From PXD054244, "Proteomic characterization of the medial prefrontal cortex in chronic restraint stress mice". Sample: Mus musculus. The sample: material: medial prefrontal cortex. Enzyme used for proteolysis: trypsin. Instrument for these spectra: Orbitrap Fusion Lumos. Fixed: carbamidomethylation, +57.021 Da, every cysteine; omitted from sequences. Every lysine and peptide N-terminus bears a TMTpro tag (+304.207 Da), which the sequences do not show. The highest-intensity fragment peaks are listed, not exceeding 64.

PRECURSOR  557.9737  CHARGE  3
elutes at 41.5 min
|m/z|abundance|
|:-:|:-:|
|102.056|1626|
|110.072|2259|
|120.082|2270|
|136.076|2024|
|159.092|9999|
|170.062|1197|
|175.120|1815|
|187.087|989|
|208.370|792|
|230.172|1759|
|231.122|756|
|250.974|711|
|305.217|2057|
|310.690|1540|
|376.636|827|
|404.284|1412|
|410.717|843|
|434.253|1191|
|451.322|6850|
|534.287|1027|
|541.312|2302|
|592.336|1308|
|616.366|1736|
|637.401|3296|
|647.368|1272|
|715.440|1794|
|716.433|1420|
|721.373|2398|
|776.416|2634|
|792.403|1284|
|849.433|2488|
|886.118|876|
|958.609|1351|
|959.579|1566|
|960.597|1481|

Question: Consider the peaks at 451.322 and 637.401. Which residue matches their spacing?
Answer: Observed 186.079, residue mass 186.079, matched to tryptophan (W).

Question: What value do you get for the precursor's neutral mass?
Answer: Result 1670.899 Da; calc: (m/z − 1.00728) × 3.

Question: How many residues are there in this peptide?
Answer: Its length is 9 residues.

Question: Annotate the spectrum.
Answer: {"immonium E": 102.056, "immonium W": 159.092, "intact tag": 305.217, "y2-17^2": 310.690, "b1": 434.253, "y1": 451.322, "b3": 592.336, "y2": 637.401, "b4": 721.373, "b5": 792.403, "b6": 849.433}

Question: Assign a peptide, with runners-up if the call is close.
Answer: ETGEAGWWK, 99%